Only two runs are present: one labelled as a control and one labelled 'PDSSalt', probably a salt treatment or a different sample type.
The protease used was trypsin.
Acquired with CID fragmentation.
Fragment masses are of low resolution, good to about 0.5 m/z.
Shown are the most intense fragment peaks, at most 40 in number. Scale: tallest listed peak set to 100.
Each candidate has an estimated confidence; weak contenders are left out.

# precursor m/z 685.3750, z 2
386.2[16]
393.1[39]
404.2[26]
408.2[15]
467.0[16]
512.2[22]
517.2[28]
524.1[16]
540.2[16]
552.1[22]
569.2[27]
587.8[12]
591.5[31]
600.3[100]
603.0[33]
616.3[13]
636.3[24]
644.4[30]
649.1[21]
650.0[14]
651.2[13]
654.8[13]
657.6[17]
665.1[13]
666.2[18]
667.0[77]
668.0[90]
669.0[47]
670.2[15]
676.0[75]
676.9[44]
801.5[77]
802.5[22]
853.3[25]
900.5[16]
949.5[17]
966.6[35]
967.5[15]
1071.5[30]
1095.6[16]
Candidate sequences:
  AVQGNVGQVLEQK (99%)
Mods: none
Share of listed intensity explained: 47%
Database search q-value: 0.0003
Measured neutral mass: 1368.735 Da
Order not fixed by the main ion series: A1-V2, G4-N5, G7-Q8, Q12-K13
Explained peaks: y3 at 404.2, y4 at 517.2, y5 at 616.3, y7 at 801.5, y8 at 900.5, y10 at 1071.5, y11^2 at 600.3, b6 at 569.2, b9 at 853.3, b10 at 966.6, b11 at 1095.6, y3-H2O at 386.2, b6-NH3 at 552.1, b10-NH3 at 949.5, prec-H2O^2 at 676.0, y7 isotope at 802.5, b10 isotope at 967.5